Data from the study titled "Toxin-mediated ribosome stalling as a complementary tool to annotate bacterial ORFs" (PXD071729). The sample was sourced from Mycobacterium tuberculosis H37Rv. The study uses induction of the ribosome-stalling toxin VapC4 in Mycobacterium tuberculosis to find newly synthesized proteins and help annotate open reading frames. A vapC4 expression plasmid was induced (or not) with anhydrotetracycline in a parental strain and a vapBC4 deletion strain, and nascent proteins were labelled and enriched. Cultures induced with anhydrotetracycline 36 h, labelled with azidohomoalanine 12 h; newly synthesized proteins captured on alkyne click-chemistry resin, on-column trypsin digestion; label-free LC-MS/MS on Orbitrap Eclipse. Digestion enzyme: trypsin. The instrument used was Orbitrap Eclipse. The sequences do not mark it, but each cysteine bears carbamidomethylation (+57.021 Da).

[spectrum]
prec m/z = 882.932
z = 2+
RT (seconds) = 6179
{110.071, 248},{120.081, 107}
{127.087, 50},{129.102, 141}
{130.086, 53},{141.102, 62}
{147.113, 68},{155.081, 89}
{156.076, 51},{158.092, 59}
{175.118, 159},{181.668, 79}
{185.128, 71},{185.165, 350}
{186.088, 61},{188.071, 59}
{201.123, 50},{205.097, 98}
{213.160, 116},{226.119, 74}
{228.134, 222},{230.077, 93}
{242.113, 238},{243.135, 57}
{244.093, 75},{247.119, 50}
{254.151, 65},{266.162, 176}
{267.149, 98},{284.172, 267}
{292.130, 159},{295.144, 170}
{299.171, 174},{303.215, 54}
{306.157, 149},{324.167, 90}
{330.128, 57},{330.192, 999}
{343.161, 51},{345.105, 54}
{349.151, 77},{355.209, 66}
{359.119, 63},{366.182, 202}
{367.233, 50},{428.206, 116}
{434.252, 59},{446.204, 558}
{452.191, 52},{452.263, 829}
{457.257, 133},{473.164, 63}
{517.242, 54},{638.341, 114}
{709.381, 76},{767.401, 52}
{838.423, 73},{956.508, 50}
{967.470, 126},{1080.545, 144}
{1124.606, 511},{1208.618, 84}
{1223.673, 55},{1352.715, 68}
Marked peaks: 452.263 is y4, 185.165 is a2, 284.172 is y2, 110.071 is Imm-H, 266.162 is y2-H2O, 306.157 is int. PAH, 1080.545 is y9, 129.102 is y1-H2O, 967.470 is y8, 213.160 is b2, 638.341 is y5, 267.149 is y2-NH3, 1208.618 is y11, 709.381 is y6, 244.093 is int. DGA, 838.423 is y7, 147.113 is y1, 355.209 is y3, 359.119 is int. DDGA, 434.252 is y4-H2O, 330.128 is int. EEA, 345.105 is int. NDD, 130.086 is y1-NH3, 343.161 is int. LND
Top candidate: VLNDDGAIEEAWPAHK
Confidence in the match: confident
Modified residues: none; Molecular formula: C78H117N21O26; Monoisotopic mass: 1763.8479 Da; Share of listed intensity explained: 39%; Cleavages seen: 11 of 15; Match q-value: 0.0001